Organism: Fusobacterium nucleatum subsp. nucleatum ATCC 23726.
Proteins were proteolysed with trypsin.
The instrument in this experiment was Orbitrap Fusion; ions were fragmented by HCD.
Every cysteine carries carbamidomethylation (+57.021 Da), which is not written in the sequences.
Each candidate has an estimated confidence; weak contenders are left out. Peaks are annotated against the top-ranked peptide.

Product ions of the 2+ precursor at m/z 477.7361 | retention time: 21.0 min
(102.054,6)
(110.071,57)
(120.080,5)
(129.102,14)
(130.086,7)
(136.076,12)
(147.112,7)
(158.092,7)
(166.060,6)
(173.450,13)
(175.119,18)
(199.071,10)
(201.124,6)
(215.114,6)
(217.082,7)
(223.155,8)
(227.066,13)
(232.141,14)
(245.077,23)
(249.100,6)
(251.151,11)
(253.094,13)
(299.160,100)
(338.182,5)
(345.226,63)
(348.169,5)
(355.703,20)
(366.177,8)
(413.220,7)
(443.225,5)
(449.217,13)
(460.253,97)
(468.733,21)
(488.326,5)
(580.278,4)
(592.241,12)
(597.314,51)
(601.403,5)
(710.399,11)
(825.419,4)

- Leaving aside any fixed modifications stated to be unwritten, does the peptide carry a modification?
  No.

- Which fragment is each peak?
  175.119 = y1 +R | 232.141 = y2 +G | 345.226 = y3 +L | 460.253 = y4 +D | 597.314 = y5 +H | 299.160 = y5^2 | 710.399 = y6 +L | 355.703 = y6^2 | 825.419 = y7 +D | 413.220 = y7^2 | 245.077 = b2 +ED | 158.092 = y1-17 | 215.114 = y2-17 | 443.225 = y4-17 | 580.278 = y5-17 | 227.066 = b2-18 | 592.241 = b5-18 | 102.054 = a1 | 217.082 = a2 | 468.733 = p-18^2 | 223.155 = int LH-28 | 251.151 = int LH | 253.094 = int HD | 366.177 = int DLH | 110.071 = imm(H)

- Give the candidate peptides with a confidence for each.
    EDLHDLGR (confidence 0.99)

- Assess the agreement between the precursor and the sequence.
  Compared with the calculated m/z (477.7356), the error amounts to +1.0 ppm.

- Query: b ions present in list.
  b2.

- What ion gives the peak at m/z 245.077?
  m/z 245.077 = b2; the first 2 residues (ED), charge 1+.

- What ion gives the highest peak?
  The annotation at m/z 299.160 is y5^2, which stands for the last 5 residues (HDLGR), charge 2+.